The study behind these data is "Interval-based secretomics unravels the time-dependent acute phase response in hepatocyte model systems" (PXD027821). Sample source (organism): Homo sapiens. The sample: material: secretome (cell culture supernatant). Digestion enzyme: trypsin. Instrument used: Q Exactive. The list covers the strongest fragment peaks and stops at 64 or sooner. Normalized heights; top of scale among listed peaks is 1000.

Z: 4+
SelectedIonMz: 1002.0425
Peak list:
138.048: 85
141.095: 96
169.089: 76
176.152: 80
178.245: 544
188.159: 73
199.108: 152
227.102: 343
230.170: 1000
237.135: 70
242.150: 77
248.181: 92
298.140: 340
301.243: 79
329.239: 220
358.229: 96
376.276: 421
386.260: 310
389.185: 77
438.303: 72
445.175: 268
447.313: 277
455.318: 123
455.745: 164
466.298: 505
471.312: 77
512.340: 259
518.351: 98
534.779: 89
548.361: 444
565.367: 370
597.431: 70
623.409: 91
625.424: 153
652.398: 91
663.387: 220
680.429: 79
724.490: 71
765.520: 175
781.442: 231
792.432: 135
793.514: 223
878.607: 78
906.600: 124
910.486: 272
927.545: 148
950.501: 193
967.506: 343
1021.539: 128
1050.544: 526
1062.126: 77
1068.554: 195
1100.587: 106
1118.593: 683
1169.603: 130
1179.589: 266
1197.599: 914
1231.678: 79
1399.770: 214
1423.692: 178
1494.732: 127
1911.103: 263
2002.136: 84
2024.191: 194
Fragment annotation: 199.11 internal-EP-CO; 227.10 internal-EP; 230.17 tag ion; 237.14 internal-HV; 242.15 internal-LQ; 298.14 internal-PEA; 301.24 a1; 329.24 b1; 376.28 y1; 389.19 internal-M(+15.99)LQ; 438.30 a2; 445.18 internal-PEAM(+15.99); 447.31 y2; 455.32 internal-PK(+229.16); 455.75 b6++; 466.30 b2; 512.34 internal-GPK(+229.16); 534.78 b8++; 548.36 y3; 565.37 b3; 623.41 internal-PK(+229.16)PA; 625.42 internal-LGPK(+229.16); 652.40 b4; 663.39 y4; 781.44 b5; 792.43 y5; 910.49 b6; 927.55 y14++; 950.50 y7; 967.51 b7; 1021.54 y8; 1050.54 b8-H2O; 1062.13 y17++; 1068.55 b8; 1100.59 y9-H2O; 1118.59 y9; 1169.60 a9; 1179.59 b9-H2O; 1197.60 b9; 1231.68 y10; 1399.77 y12; 1423.69 b11; 1494.73 b12; 1911.10 y15; 2024.19 y16
Putative peptide: (+229.16)-VHVSEEGTEPEAM(+15.99)LQVLGPK(+229.16)PALPAGTEDTAK(+229.16)
Reliability: firm
PTMs: a TMT 6/10/11-plex tag on the N-terminus, oxidation on M13, a TMT 6/10/11-plex tag on K20 and a TMT 6/10/11-plex tag on K32; Elemental formula: C167[13C]12H293N40[15N]3O57S; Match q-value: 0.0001; Protein: Gelsolin (GSN, P06396); Species: Homo sapiens; Neutral mass: 4004.141 Da